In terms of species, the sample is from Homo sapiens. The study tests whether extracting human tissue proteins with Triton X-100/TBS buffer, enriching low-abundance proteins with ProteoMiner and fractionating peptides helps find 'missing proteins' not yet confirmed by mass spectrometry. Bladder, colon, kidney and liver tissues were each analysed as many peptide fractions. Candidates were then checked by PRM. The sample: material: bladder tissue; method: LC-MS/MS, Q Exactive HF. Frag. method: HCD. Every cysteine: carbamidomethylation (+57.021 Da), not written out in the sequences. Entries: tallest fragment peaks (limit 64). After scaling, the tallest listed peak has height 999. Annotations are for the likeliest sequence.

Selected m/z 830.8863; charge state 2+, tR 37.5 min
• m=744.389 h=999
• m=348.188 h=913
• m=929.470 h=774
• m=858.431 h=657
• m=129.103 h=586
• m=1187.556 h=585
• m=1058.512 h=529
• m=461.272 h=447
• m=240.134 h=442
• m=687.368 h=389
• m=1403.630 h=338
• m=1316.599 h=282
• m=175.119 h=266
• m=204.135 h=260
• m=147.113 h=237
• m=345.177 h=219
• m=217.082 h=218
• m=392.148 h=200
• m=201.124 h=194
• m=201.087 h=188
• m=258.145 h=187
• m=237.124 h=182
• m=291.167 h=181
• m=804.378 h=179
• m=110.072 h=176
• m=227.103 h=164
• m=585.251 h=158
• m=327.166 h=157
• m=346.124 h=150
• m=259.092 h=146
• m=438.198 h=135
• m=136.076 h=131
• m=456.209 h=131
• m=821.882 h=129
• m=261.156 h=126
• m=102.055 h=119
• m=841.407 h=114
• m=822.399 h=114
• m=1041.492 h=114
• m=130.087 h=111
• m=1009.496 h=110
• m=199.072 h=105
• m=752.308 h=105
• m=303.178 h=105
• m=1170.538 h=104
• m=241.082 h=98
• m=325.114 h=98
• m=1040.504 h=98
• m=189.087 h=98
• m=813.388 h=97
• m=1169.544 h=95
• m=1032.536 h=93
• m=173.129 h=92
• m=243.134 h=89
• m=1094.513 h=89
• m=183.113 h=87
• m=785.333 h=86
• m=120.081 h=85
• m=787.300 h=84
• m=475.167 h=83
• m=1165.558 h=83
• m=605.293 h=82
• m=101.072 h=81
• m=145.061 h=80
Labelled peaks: y1 +K (147.11); y2 +G (204.14); y3 +S (291.17); y4 +G (348.19); y5 +L (461.27); y7 +PE (687.37); y8 +G (744.39); y9 +N (858.43); y10 +A (929.47); y11 +E (1058.51); y12 +E (1187.56); y13 +E (1316.60); y14 +S (1403.63); b2 +GS (145.06); b3 +L (258.15); b4 +S (345.18); y1-H2O (129.10); y1-NH3 (130.09); y9-NH3 (841.41); y11-H2O (1040.50); y11-NH3 (1041.49); y12-H2O (1169.54); y12-NH3 (1170.54); b3-H2O (240.13); b4-H2O (327.17); b5-H2O (456.21); b6-H2O (585.25); b8-H2O (785.33); precursor-H2O++ (821.88); int(SL-CO) (173.13); int(SL-H2O) (183.11); int(SE-CO) (189.09); int(SE-H2O) (199.07); int(EA) (201.09); int(SL) (201.12); int(SE) (217.08); int(PE) (227.10); int(EE-H2O) (241.08); int(EL) (243.13); int(EE) (259.09); int(SEE) (346.12); int(SEEE) (475.17); immonium E (102.06)
Sequence: GSLSEEEANGPELGSGK (99%)
Modifications: none
Chemical formula: C67H109N19O30
Calculated monoisotopic mass: 1659.7588 Da
Precursor error: -0.4 ppm
Share of listed intensity explained: 81%
Protein match: Telomerase Cajal body protein 1 (WRAP53, Q9BUR4)
Stretches of unproven order: G1-S2, P11-E12